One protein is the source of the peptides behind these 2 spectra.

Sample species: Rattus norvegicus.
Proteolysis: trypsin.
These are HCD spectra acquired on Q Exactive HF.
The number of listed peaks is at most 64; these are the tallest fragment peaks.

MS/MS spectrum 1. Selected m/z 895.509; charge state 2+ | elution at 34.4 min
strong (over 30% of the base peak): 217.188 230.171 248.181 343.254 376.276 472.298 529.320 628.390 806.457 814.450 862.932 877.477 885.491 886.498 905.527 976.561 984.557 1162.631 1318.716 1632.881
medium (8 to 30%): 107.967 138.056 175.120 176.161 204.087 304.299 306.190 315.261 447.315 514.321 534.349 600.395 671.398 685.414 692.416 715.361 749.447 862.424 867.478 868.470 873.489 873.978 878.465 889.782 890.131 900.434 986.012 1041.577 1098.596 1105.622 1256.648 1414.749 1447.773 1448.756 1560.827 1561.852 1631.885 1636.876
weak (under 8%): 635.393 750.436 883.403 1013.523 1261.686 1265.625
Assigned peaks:
mz,ion
376.28,y1 +K[TMT6plex]
447.32,y2 +A
534.35,y3 +S
635.39,y4 +T
692.42,y5 +G
749.45,y6 +G
806.46,y7 +G
905.53,y8 +V
976.56,y9 +A
1105.62,y10 +E
1162.63,y11 +G
1261.69,y12 +V
1318.72,y13 +G
1447.77,y14 +E
343.25,b1 +[TMT6plex]-L
472.30,b2 +E
529.32,b3 +G
628.39,b4 +V
685.41,b5 +G
814.45,b6 +E
885.49,b7 +A
984.56,b8 +V
1041.58,b9 +G
1098.60,b10 +G
1414.75,b14
867.48,b7-H2O
315.26,a1
600.40,a4
886.50,precursor-H2O++
230.17,intact tag
Putative peptide: [TMT6plex]-LEGVGEAVGGGTSAK[TMT6plex], probability 0.99

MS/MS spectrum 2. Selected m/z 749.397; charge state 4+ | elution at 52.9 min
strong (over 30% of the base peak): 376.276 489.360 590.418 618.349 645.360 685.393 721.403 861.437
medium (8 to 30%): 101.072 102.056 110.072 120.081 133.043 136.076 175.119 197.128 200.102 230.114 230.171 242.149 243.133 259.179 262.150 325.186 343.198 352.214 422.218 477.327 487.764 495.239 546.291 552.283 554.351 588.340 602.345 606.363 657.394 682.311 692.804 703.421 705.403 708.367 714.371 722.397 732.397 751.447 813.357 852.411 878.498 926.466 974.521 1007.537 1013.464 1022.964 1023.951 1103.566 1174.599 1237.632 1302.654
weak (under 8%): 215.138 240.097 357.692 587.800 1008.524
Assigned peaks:
mz,ion
376.28,y1 +K[TMT6plex]
489.36,y2 +L
878.50,y5 +QC[Carbamidomethyl]T
1007.54,y6 +E
1237.63,y8 +TE
546.29,b3 +[TMT6plex]-MGQ
645.36,b4 +V
732.40,b5 +S
861.44,b6 +E
974.52,b7 +L
1103.57,b8 +E
1174.60,b9 +A
1302.65,b10 +Q
325.19,internal-QLT-H2O
343.20,internal-QLT
101.07,immonium Q
102.06,immonium E
133.04,immonium C(cam)
230.17,intact tag
Putative peptide: [TMT6plex]-MGQVSELEAQLTQLTEEQC[Carbamidomethyl]TLK[TMT6plex], probability 0.99

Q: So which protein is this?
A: Golgin subfamily A member 4 (Golga4, Q5U4E6).